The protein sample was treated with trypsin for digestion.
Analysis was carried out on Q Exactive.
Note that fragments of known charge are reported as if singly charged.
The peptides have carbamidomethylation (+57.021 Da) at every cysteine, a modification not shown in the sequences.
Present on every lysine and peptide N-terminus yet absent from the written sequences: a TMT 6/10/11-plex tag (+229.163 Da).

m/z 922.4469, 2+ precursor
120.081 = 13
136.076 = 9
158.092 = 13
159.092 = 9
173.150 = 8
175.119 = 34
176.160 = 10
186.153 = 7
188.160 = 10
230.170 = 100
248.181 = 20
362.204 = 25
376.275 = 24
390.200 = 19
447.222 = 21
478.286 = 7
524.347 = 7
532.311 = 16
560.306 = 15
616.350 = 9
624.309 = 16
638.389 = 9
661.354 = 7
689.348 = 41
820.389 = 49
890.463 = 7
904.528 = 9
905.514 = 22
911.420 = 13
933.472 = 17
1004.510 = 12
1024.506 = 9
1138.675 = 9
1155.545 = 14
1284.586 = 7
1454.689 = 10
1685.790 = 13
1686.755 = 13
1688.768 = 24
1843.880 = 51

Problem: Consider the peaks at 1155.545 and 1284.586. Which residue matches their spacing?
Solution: The spacing comes out at 129.041. That corresponds to glutamate (E), residue mass 129.043.

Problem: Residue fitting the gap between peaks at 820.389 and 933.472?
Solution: The gap is 113.083, which matches leucine or isoleucine (L/I), residue mass 113.084.

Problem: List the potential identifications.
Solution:
1. CGLEMIASENFTSR (firm)

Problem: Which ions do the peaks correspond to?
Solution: Imm-F at 120.081, y(1)-NH3+ at 158.092, y(1)+ at 175.119, cleaved tag at 230.170, a(1)+ at 362.204, b(1)+ at 390.200, b(2)+ at 447.222, a(3)+ at 532.311, b(3)+ at 560.306, y(5)+ at 624.309, a(4)+ at 661.354, b(4)+ at 689.348, b(5)+ at 820.389, y(8)+ at 911.420, b(6)+ at 933.472, b(7)+ at 1004.510, y(9)+ at 1024.506, y(10)+ at 1155.545, y(11)+ at 1284.586, y(13)+ at 1454.689, p+ at 1843.880

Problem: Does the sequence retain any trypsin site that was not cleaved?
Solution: No, none.